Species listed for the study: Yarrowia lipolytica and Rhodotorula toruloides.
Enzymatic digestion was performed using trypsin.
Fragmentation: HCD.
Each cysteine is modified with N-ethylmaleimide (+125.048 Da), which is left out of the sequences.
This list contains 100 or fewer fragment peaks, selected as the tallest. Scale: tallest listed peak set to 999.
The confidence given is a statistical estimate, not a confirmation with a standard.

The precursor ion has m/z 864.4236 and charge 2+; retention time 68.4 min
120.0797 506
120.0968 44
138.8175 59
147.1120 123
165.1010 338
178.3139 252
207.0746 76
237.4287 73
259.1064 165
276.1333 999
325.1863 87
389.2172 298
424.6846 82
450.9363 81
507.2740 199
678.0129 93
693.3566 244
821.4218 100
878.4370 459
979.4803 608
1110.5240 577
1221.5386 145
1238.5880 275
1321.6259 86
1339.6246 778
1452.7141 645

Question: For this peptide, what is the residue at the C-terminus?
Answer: K, lysine.

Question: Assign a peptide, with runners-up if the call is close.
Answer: FQLTQMTGQWSSSVK
Confidence: 0.99

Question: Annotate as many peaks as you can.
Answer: {"276.1333": "b2+", "1339.6246": "y12+", "1452.7141": "y13+", "979.4803": "y9+", "1110.5240": "y10+", "120.0797": "imm(F)", "878.4370": "y8+", "389.2172": "b3+", "1238.5880": "y11+", "693.3566": "y6+", "507.2740": "y5+", "259.1064": "b2-NH3+", "1221.5386": "y11-NH3+", "147.1120": "y1+", "821.4218": "y7+", "1321.6259": "y12-H2O+"}